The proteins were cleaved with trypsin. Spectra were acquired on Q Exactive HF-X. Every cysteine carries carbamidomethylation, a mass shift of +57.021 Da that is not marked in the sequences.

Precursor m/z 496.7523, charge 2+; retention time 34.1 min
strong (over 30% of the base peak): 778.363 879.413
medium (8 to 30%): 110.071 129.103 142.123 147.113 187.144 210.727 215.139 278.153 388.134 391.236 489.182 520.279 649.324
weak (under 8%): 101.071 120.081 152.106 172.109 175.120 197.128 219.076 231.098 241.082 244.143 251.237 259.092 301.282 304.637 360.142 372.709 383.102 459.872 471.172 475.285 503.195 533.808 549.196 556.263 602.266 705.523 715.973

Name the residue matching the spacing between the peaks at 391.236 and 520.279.
Here the gap is 129.043, a match for glutamate (E) with its residue mass of 129.043.

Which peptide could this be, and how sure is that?
ITEEELMK
Est. probability: 0.99

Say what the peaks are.
147.113 is y1+; 278.153 is y2+; 391.236 is y3+; 520.279 is y4+; 649.324 is y5+; 778.363 is y6+; 879.413 is y7+; 215.139 is b2+; 602.266 is b5+; 129.103 is y1-H2O+; 197.128 is b2-H2O+; 187.144 is a2+; 231.098 is int. TE; 241.082 is int. EE-H2O; 259.092 is int. EE; 360.142 is int. TEE; 388.134 is int. EEE; 489.182 is int. TEEE

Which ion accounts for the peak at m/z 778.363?
The peak at m/z 778.363 comes from y6+, that is, the last 6 residues (EEELMK), charge 1+.

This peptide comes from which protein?
Omega-conotoxin-like protein 1 (H9KQJ7), residues 54 to 61.

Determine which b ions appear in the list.
b2 and b5.